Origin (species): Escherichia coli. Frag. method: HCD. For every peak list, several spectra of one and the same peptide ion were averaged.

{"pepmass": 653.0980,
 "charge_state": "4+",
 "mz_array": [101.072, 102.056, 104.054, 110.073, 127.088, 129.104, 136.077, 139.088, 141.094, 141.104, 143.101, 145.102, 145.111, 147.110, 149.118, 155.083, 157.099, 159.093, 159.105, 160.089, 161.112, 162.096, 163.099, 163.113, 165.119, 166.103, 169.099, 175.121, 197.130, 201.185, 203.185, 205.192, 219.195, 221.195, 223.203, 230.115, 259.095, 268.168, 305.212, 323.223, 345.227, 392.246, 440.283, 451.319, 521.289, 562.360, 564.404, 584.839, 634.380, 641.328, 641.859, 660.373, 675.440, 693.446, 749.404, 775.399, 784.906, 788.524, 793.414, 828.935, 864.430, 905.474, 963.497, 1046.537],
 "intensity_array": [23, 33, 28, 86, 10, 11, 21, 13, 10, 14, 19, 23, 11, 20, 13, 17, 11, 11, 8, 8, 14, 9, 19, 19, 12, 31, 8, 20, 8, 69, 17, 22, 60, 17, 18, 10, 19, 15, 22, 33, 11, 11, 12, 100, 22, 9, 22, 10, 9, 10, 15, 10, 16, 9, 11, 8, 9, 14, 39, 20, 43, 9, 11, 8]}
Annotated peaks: 451.319 = y1 | 564.404 = y2 | 693.446 = y3 | 392.246 = b1 | 562.360 = b3 | 675.440 = b4 | 788.524 = b5 | 584.839 = b8++ | 641.859 = b9++ | 793.414 = b12++ | 828.935 = b13++ | 784.906 = b12-NH3++ | 101.072 = imm. Q | 102.056 = imm. E | 104.054 = imm. M | 110.073 = imm. H | 305.212 = cleaved tag
Peptide: (itraq8)-SIGLIHQDNSTDAMEEIK(itraq8)
Posterior probability: 0.99
Other possibilities: none close
Modified residues: an iTRAQ 8-plex tag on the N-terminus and an iTRAQ 8-plex tag on K18; Chemical formula: C97[13C]14H185N29[15N]2O38S; Calculated mass: 2608.3628 Da; Share of listed intensity explained: 37%; Taxon: Escherichia coli; Order taken from the database: I2-G3, H6-D8, S10-D12, M14-E15